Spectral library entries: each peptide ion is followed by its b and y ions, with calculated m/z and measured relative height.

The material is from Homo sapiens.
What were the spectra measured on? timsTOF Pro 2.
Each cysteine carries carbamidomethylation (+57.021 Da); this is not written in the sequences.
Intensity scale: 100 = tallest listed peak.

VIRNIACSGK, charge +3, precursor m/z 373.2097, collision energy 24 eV
291.17	41	y3
369.26	39	b3
451.20	51	y4
453.23	82	y8²⁺
483.30	53	b4
509.78	100	y9²⁺
522.23	39	y5
596.39	67	b5
635.32	24	y6
667.42	29	b6
749.36	28	y7
827.46	3	b7
914.49	30	b8

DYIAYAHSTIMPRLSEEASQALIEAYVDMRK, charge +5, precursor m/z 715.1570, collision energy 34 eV
279.10	94	b2
463.22	48	b4
562.79	100	y9²⁺
811.41	56	y6
882.45	41	y7
1124.58	37	y9
1237.66	32	y10

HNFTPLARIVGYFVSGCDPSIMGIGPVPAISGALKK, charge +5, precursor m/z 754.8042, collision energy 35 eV
388.29	29	y3
469.25	54	b8²⁺
516.35	32	y5
540.84	43	y11²⁺
569.35	57	y12²⁺
575.33	35	b10²⁺
603.38	32	y6
685.37	49	b12²⁺
710.36	39	b6
716.47	37	y7
719.93	28	y15²⁺
758.91	100	b13²⁺
776.47	26	y16²⁺
787.50	4	y8
868.51	61	y18²⁺
884.56	29	y9
1018.00	34	b18²⁺
1110.04	27	b20²⁺
1137.70	18	y12